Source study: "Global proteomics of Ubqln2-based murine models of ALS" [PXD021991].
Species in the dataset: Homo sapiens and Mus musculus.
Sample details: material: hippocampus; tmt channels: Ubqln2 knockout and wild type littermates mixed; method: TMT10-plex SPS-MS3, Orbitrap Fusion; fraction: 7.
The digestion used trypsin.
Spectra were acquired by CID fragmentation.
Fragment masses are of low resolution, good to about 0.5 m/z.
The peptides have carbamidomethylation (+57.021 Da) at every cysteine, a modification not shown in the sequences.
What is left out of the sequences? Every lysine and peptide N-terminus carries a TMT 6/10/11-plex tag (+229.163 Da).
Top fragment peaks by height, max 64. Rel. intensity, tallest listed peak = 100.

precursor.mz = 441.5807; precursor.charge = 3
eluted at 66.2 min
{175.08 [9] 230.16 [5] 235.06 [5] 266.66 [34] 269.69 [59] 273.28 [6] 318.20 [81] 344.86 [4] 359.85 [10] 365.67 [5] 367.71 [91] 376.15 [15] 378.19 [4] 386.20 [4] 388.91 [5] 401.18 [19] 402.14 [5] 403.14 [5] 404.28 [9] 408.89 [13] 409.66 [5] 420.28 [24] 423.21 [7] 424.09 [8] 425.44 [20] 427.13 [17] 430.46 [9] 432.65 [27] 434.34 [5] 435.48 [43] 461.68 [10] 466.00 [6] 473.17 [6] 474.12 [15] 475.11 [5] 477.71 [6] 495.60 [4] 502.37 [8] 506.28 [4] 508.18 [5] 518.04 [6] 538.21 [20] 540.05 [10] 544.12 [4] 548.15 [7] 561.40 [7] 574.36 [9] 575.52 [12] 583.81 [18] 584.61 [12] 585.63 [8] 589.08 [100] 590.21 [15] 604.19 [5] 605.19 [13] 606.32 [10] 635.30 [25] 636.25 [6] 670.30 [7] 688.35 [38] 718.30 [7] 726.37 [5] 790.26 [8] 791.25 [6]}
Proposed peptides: {"DEDVPHILR": "confident"}
Calculated mass: 1321.7193 Da
Precursor mass error: +0.7 ppm
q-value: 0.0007
Neutral mass: 1321.720 Da
Stretches of unproven order: D1-E2
Assigned peaks:
mz,ion
175.08,y1 +R
401.18,y3 +IL
538.21,y4 +H
269.69,y4++
635.30,y5 +P
318.20,y5++
367.71,y6++ +V
425.44,y7++ +D
474.12,b2 +DE
589.08,b3 +D
688.35,b4 +V
461.68,b6++ +PH
435.48,precursor-H2O+++
402.14,y3 isotope
475.11,b2 isotope
590.21,b3 isotope
636.25,y5 isotope